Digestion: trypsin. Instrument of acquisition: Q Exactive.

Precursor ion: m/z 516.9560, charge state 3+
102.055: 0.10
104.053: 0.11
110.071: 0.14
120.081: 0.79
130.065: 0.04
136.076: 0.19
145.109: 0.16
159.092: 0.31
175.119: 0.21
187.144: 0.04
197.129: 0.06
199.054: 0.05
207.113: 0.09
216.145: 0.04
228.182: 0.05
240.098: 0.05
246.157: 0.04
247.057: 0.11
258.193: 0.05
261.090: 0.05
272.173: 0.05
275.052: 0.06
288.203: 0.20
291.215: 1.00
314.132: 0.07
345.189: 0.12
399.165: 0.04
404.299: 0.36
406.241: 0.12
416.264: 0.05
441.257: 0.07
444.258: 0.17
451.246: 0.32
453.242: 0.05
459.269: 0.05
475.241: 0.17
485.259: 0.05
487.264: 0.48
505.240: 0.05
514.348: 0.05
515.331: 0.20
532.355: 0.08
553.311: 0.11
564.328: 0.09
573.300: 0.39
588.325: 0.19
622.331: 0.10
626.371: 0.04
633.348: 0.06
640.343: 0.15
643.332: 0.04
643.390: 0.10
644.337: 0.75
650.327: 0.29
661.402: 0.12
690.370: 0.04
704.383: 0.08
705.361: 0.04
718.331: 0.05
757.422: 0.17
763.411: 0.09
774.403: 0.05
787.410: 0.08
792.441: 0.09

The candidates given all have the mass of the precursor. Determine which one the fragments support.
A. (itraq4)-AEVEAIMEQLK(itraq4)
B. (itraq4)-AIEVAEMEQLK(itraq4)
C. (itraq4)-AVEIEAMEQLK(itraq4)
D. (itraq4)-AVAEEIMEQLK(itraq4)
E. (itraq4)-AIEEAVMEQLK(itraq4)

A; (itraq4)-AEVEAIMEQLK(itraq4). The counts of b and y ions that match are 12 for A, 7 for B, 9 for C, 8 for D and 7 for E.

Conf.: 0.99
Assignments:
291.215 y1 +K(itraq4)
404.299 y2 +L
532.355 y3 +Q
661.402 y4 +E
792.441 y5 +M
553.311 y8++ +EAI
216.145 b1 +(itraq4)-A
345.189 b2 +E
444.258 b3 +V
573.300 b4 +E
644.337 b5 +A
757.422 b6 +I
514.348 y3-H2O
515.331 y3-NH3
643.390 y4-H2O
416.264 a3
261.090 internal-ME
102.055 immonium E
104.053 immonium M
145.109 whole tag